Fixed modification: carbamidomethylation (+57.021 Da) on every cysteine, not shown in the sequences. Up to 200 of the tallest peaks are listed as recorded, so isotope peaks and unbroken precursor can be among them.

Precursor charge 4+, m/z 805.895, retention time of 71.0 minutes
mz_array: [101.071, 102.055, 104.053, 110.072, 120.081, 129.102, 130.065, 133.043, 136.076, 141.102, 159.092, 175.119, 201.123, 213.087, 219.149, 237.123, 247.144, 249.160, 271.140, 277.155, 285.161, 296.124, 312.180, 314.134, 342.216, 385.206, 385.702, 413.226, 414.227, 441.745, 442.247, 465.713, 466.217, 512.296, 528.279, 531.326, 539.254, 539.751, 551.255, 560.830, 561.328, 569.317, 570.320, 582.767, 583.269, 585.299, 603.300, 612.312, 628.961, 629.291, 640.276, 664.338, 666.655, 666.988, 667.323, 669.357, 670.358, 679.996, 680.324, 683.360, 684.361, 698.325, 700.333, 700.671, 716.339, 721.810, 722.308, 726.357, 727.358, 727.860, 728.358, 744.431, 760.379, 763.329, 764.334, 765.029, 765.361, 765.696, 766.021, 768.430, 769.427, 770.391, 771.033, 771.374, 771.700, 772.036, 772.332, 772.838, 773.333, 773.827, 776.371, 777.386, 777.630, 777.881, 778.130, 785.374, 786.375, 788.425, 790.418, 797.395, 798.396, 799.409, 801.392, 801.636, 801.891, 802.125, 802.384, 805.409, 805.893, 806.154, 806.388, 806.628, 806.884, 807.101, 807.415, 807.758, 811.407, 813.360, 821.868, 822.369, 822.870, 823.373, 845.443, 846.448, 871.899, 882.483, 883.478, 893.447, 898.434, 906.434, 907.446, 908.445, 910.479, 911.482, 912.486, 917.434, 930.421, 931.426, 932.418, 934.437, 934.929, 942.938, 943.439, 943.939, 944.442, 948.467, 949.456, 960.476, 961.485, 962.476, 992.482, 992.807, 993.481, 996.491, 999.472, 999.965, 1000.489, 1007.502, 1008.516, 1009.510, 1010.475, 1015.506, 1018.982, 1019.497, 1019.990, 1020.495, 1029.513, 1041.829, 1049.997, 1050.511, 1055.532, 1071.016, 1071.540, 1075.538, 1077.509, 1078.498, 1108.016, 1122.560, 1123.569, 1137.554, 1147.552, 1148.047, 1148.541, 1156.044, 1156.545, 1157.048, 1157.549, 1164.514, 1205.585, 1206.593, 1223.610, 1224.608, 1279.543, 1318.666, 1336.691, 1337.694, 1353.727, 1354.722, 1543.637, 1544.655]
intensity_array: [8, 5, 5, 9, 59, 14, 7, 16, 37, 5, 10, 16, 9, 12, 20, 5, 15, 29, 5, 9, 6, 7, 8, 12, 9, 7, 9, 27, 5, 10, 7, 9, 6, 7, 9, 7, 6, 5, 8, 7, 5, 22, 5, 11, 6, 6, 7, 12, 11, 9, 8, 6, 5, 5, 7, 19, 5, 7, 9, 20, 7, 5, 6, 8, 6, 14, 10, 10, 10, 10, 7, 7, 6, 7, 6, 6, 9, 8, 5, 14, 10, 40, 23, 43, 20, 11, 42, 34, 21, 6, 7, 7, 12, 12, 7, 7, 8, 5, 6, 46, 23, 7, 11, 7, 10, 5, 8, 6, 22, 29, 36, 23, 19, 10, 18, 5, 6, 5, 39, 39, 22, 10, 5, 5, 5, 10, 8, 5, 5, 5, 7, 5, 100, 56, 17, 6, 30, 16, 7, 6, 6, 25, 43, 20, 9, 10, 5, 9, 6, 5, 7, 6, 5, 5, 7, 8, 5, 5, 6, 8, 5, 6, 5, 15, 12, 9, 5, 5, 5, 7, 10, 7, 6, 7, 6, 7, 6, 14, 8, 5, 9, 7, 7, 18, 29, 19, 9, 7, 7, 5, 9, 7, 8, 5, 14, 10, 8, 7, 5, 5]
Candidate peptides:
  VFLDHNALPDTLKVTYDSFCSNGVTHRN (75%)
  VFLDHNALPDTLKVTYDSFCNSGVTHRN (15%)
Observed mass: 3219.551 Da
Peak annotations (best match): 683.360 y6, 942.938 y16^2, 628.961 y16^3, 999.472 y17^2, 666.655 y17^3, 1049.997 y18^2, 700.333 y18^3, 1156.044 y20^2, 771.033 y20^3, 247.144 b2, 612.312 b5, 726.357 b6, 797.395 b7, 910.479 b8, 1122.560 b10, 1223.610 b11, 1336.691 b12, 342.216 b3-H2O, 893.447 b8-NH3, 603.300 b11-H2O^2, 219.149 a2, 882.483 a8, 801.392 prec-H2O^4, 801.636 prec-NH3^4, 805.893 prec^4, 271.140 internal NGV, 296.124 internal PDT-H2O, 314.134 internal PDT, 110.072 imm. H, 120.081 imm. F, 133.043 imm. C(cam), 136.076 imm. Y, 629.291 y16^3 iso1, 666.988 y17^3 iso1, 667.323 y17^3 iso2, 684.361 y6 iso1, 700.671 y18^3 iso1, 771.374 y20^3 iso1, 798.396 b7 iso1, 801.891 prec-NH3^4 iso1, 911.482 b8 iso1, 912.486 b8 iso2, 943.439 y16^2 iso1, 943.939 y16^2 iso2, 944.442 y16^2 iso3, 999.965 y17^2 iso1, 1123.569 b10 iso1, 1156.545 y20^2 iso1, 1157.048 y20^2 iso2, 1157.549 y20^2 iso3, 1224.608 b11 iso1, 1337.694 b12 iso1

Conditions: Sample organism: Homo sapiens. Experimental condition: extract: K-GG peptide immunoprecipitation; dose: 15 mg protein input. Fragmentation used: HCD.